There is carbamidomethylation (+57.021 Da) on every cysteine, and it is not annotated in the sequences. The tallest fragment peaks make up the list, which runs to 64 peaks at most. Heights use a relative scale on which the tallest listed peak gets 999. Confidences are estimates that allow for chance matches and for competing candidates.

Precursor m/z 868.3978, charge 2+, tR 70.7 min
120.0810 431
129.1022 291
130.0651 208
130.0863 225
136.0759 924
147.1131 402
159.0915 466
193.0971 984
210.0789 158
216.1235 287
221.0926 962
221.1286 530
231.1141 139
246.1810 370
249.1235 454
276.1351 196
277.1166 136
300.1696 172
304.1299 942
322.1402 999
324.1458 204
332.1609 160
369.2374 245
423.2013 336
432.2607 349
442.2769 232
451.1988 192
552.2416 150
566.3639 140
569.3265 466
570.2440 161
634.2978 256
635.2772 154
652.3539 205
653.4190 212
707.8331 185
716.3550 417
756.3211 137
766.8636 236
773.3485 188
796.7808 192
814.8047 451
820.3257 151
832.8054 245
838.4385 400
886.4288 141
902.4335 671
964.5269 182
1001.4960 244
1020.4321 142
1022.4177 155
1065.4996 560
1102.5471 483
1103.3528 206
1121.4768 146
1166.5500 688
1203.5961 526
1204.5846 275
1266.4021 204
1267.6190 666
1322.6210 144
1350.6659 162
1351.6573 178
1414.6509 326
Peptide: GYTFTTYWM[+15.9949]HWVK (firm)
Mods: oxidation on M9 | Monoisotopic mass: 1734.7864 Da | Precursor mass error: -3.1 ppm | Cleavages seen: 11 of 12 | Protein: ScFv 6H8 protein (scFv 6H8, Q7TQM2) | Measured neutral mass: 1734.781 Da | Specificity: one end was not made by the enzyme | Residues whose order the peaks leave open: G1-Y2
Matched peaks: 147.1131 -> y1, 246.1810 -> y2, 432.2607 -> y3, 569.3265 -> y4, 716.3550 -> y5, 902.4335 -> y6, 1065.4996 -> y7, 1166.5500 -> y8, 634.2978 -> y9²⁺, 1414.6509 -> y10, 707.8331 -> y10²⁺, 221.0926 -> b2, 322.1402 -> b3, 129.1022 -> y1-H2O, 130.0863 -> y1-NH3, 652.3539 -> y5-CH4SO, 838.4385 -> y6-CH4SO, 1001.4960 -> y7-CH4SO, 1102.5471 -> y8-CH4SO, 1203.5961 -> y9-CH4SO, 1350.6659 -> y10-CH4SO, 304.1299 -> b3-H2O, 451.1988 -> b4-H2O, 552.2416 -> b5-H2O, 193.0971 -> a2, 221.1286 -> int. TF-CO, 231.1141 -> int. TF-H2O, 249.1235 -> int. TF, 324.1458 -> int. HW, 120.0810 -> immonium F, 136.0759 -> immonium Y, 159.0915 -> immonium W

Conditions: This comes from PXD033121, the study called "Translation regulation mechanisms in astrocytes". Source organism: Mus musculus. For digestion, trypsin was used. Mass spectrometer Q Exactive HF, fragmentation HCD.